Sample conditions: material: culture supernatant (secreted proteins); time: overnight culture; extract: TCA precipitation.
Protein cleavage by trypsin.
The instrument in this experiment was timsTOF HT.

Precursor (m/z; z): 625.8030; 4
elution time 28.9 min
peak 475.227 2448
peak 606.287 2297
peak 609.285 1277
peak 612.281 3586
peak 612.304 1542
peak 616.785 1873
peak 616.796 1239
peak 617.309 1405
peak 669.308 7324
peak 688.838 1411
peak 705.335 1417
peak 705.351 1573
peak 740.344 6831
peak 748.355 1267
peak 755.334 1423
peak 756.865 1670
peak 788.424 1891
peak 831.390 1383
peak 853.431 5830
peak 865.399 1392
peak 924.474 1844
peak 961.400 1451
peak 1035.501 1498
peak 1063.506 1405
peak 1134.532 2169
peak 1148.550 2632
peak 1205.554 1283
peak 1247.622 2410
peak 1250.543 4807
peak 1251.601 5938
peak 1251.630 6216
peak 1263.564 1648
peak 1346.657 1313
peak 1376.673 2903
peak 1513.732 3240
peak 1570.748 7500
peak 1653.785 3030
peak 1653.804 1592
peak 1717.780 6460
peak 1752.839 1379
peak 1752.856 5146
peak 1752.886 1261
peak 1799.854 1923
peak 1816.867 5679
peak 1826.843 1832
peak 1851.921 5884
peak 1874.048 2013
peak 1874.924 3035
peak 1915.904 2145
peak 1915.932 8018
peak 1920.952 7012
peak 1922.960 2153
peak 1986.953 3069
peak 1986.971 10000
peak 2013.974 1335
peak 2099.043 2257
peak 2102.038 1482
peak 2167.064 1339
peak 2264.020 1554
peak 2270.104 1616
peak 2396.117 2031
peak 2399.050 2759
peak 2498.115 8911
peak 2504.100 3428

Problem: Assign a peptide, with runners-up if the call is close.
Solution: NDNGLAVVM(ox)GHEVSHALAGHGNER 99%

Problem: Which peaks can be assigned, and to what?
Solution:
mz,ion
475.227,y4
606.287,y17³⁺
612.281,y5
669.308,y6
688.838,y13²⁺
740.344,y7
748.355,y14-H2O²⁺
853.431,y8
924.474,y9
1148.550,y11
1247.622,y12
1376.673,y13
1513.732,y14
1570.748,y15
1653.785,y16-CH4SO
1717.780,y16
1752.856,y17-CH4SO
1799.854,y17-NH3
1816.867,y17
1851.921,y18-CH4SO
1915.932,y18
1922.960,y19-CH4SO
1986.953,y19